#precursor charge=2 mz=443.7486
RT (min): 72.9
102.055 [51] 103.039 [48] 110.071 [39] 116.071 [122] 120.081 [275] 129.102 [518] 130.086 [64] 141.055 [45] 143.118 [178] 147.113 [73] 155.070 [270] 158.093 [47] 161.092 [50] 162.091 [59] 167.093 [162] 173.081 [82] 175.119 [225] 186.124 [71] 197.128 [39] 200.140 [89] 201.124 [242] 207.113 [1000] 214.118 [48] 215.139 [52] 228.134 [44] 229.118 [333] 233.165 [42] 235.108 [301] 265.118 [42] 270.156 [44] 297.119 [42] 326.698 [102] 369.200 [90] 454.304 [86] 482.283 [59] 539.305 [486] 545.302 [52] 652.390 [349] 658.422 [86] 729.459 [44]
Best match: SFLGIH[+57.0215]R, probability 90%
Calculated mass: 885.4821 Da
Precursor error: +0.6 ppm
Bond coverage: 5 of 6
Protein: Alpha-2-macroglobulin-like protein 1 (A2ML1, A8K2U0)
Protein positions: 451-457
Protein's organism: Homo sapiens
Measured neutral mass: 885.483 Da
Annotation:
- y1, 175.119
- y2, 369.200
- y3, 482.283
- y4, 539.305
- y4++, 270.156
- y5, 652.390
- y5++, 326.698
- b2, 235.108
- y1-NH3, 158.093
- a2, 207.113
- immonium H, 110.071
- immonium F, 120.081

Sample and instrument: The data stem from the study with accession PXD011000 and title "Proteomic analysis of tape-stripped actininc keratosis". The sample derives from Homo sapiens. The sample: material: skin stratum corneum (tape strip); clinical group: actinic keratosis lesion. Cleavage enzyme: trypsin. Recorded with HCD fragmentation (instrument: Q Exactive).